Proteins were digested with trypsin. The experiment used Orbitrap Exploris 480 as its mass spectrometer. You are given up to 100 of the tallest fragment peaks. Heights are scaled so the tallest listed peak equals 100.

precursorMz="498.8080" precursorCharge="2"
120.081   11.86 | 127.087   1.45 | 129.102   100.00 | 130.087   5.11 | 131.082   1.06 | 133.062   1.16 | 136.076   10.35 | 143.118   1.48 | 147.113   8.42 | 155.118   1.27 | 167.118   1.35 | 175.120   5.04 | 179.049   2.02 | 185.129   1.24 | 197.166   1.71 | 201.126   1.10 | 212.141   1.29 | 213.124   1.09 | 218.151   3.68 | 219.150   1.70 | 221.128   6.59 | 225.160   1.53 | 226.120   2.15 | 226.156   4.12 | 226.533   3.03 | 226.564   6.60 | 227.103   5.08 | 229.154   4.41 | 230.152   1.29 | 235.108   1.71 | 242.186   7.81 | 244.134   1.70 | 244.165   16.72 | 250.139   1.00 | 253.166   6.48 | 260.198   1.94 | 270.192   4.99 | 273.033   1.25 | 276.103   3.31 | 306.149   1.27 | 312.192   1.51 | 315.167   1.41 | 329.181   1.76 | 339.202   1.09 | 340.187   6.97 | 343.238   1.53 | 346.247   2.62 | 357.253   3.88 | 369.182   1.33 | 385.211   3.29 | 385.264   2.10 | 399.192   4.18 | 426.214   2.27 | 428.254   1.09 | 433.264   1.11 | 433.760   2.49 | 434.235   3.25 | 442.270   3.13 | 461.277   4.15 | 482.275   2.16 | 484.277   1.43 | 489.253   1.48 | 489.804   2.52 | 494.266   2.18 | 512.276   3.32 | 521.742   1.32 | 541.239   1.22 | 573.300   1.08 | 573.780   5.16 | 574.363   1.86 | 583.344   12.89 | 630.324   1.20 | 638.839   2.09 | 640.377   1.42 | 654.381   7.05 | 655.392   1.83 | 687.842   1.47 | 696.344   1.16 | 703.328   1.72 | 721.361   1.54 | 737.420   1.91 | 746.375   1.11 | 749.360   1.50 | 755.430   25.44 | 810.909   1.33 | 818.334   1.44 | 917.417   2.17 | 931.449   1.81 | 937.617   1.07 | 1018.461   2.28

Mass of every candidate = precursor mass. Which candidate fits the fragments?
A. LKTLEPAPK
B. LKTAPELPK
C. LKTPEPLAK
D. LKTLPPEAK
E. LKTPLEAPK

It's B: LKTAPELPK. b and y ions that find a matching peak: 7 for A, 9 for B, 7 for C, 7 for D and 7 for E.

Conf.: 0.99
Marked peaks: [(129.10, "y1-H2O"), (130.09, "y1-NH3"), (147.11, "y1"), (225.16, "b2-NH3"), (226.16, "y2-H2O"), (242.19, "b2"), (244.17, "y2"), (340.19, "PEL internal"), (343.24, "b3"), (357.25, "y3"), (433.26, "y8-H2O^2"), (442.27, "y8^2"), (489.80, "parent-H2O^2"), (583.34, "y5"), (654.38, "y6"), (737.42, "y7-H2O"), (755.43, "y7")]